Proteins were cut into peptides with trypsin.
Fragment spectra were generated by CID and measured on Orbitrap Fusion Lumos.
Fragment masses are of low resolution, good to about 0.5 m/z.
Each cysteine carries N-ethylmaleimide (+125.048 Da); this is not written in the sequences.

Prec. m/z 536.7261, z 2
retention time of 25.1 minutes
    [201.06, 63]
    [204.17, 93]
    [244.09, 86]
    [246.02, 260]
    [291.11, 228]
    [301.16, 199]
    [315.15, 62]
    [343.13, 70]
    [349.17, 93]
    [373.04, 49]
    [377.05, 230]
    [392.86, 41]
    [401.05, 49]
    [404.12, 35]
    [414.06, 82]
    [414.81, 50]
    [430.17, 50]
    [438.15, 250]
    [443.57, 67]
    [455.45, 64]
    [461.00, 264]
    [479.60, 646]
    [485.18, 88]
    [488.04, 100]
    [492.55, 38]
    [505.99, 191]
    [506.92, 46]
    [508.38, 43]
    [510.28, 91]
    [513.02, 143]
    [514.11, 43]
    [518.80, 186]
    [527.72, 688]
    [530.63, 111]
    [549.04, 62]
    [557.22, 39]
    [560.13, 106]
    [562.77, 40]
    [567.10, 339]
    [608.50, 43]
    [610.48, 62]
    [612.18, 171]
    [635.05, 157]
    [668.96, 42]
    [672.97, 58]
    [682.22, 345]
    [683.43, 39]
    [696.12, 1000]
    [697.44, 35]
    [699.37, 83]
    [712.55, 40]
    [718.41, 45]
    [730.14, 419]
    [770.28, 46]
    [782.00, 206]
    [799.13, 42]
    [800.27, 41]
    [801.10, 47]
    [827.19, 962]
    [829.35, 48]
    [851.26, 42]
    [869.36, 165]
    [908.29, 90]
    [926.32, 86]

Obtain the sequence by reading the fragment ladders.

For precursor m/z 536.7261 and charge 2+: neutral mass 1071.438 Da.

The y ions, taken from the C-terminus, build up from water plus a proton (19.018):
y2 204.17: +185.15 = maybe A + N, or G + K/Q; order not shown
y3 291.11: +86.94 = S
y4 438.15: +147.04 = F
y5 567.10: +128.95 = E
y6 696.12: +129.02 = E
y7 827.19: +131.07 = M
The whole peptide (MH+) lies 245.25 above the last y ion, matching maybe M + N; order not shown

The b ladder begins at 1.007 (a proton) and is read from the N-terminus:
b? 246.02: +245.01 = maybe M + N; order not shown
b? 377.05: +131.03 = M
b? 505.99: +128.94 = E
b? 635.05: +129.06 = E
b? 782.00: +146.95 = F
b? 869.36: +87.36 = S
b? 926.32: +56.96 = G
Remaining mass between the last b ion and MH+ - H2O: 128.11 = K/Q

Together the steps give (245.01 Da)MEEFSG(K/Q), with each open stretch written as its mass.

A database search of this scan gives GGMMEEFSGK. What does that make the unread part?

245.01: GGM, 245.083 by calculation
The whole peptide comes to 1071.437 Da, against 1071.438 measured.

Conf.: secure
Labelled peaks:
| m/z | ion |
|---|---|
| 696.12 | y6 |
| 827.19 | y7 |
| 527.72 | prec-H2O^2 |
| 479.60 | y8^2 |
| 567.10 | y5 |
| 246.02 | b3 |
| 438.15 | y4 |
| 377.05 | b4 |
| 291.11 | y3 |
| 782.00 | b7 |
| 505.99 | b5 |
| 869.36 | b8 |
| 635.05 | b6 |
| 488.04 | b5-H2O |
| 204.17 | y2 |
| 908.29 | b9-H2O |
| 926.32 | b9 |
| 414.06 | y7^2 |
| 506.92 | b5+i |
| 851.26 | b8-H2O |